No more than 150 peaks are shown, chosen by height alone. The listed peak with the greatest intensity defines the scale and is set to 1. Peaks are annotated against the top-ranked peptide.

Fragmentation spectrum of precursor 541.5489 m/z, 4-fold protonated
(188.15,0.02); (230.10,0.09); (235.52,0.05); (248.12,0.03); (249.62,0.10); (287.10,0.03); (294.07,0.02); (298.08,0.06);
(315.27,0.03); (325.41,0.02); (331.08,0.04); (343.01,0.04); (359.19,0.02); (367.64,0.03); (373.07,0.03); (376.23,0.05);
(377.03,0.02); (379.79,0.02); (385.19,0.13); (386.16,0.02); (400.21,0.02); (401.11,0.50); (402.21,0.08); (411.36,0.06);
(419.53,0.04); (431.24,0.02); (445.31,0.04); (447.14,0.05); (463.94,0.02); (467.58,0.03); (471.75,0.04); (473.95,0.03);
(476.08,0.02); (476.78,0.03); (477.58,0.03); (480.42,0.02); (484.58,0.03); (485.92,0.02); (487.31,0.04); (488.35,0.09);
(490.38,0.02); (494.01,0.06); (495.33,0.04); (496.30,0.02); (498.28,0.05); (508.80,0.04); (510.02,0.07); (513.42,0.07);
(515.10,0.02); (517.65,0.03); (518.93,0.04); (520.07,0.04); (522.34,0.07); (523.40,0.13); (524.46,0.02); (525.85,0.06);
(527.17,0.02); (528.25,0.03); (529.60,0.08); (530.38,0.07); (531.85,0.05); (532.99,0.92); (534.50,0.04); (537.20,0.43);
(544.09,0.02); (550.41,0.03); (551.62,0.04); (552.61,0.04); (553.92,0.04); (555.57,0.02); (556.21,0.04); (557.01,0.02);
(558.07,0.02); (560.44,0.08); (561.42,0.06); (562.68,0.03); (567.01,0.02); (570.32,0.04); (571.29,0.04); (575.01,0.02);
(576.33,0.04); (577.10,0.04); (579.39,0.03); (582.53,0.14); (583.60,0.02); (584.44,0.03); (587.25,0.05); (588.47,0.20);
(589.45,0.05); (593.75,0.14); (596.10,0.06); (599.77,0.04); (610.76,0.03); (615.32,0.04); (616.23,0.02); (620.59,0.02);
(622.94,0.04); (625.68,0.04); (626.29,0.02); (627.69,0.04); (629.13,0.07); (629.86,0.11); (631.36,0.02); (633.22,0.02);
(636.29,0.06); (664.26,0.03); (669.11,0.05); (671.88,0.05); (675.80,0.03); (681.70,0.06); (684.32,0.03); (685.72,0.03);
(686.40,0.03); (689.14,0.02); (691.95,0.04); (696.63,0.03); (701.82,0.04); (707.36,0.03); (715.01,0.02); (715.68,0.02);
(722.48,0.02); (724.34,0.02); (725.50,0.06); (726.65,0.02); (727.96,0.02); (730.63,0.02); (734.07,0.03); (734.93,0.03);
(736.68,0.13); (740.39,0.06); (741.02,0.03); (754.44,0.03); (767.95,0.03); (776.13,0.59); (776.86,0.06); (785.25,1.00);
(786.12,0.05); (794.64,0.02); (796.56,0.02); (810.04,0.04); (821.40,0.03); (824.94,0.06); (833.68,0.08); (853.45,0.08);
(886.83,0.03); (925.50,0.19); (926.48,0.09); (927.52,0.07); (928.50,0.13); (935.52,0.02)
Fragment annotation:
mz,ion
385.19,y3
570.32,y5
821.40,y7
736.68,y12++
785.25,y13++
833.68,y14++
588.47,y15+++
287.10,b1
401.11,b2
498.28,b3
249.62,b3++
593.75,b14+++
776.13,y13-H2O++
582.53,y15-H2O+++
537.20,p-H2O++++
386.16,y3 13C
402.21,b2 13C
Putative IDs:
1. (+229.16)-GNPPPTLHWLHNGQPLR: 0.99
Modifications: a TMT 6/10/11-plex tag on the N-terminus
Molecular formula: C96[13C]4H152N29[15N]O24
Calculated mass: 2162.1700 Da
Error: -1.6 ppm
Explained intensity: 37%
Bond coverage: 8 of 16
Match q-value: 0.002
Source protein: NT-3 growth factor receptor (NTRK3, Q16288)
Taxon: Homo sapiens
Order not fixed by the main ion series: T6-L10, H11-N12, G13-Q14, P15-R17

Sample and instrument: The specimen is from Homo sapiens. The enzyme used for digestion was trypsin. For these measurements the instrument was Orbitrap Fusion and fragmentation was done by CID. Fragments were measured at unit resolution, so match them within 0.5 m/z.